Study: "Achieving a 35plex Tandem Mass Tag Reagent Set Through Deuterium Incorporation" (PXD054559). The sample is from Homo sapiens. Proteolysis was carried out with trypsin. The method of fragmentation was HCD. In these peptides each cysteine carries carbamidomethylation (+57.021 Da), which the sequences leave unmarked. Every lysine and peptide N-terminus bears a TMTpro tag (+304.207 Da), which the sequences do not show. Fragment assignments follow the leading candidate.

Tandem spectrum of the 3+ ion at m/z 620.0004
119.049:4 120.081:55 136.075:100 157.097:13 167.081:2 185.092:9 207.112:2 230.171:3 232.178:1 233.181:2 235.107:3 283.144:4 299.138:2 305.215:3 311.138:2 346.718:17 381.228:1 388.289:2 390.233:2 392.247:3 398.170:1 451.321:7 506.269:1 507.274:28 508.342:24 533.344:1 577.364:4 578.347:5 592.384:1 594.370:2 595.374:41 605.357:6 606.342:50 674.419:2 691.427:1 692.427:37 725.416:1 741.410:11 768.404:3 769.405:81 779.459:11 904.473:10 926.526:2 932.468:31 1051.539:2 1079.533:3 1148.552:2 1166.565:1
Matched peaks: imm. F 120.081, imm. Y 136.075, int. SP-CO 157.097, int. SP-H2O 167.081, int. SP 185.092, int. FS-CO 207.112, int. FS 235.107, int. YF-CO 283.144, cleaved tag 305.215, int. YF 311.138, y_4^2+ 346.718, y_5-H2O^2+ 381.228, y_5^2+ 390.233, b_1 392.247, int. YFS 398.170, y_1 451.321, b_2 507.274, y_2 508.342, y_3-H2O 577.364, a_3 578.347, y_3 595.374, b_3 606.342, y_4-H2O 674.419, y_4 692.427, a_4 741.410, b_4 769.405, y_5 779.459, a_5 904.473, y_6 926.526, b_5 932.468, a_6 1051.539, b_6 1079.533, b_7-H2O 1148.552, b_7 1166.565
Proposed peptides:
#1 SDVYYFSPSGK | secure, 99%
Modifications: only the fixed ones
Chemical formula: C74[13C]14H130N14[15N]4O25
Mass error: -0.6 ppm
Matched intensity: 95%
Cleavages seen: 10 of 10
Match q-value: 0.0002
Source protein: Methyl-CpG-binding domain protein 2 (MBD2, Q9UBB5)
Taxon: Homo sapiens
Observed mass: 1856.979 Da
Order not fixed by the main ion series: none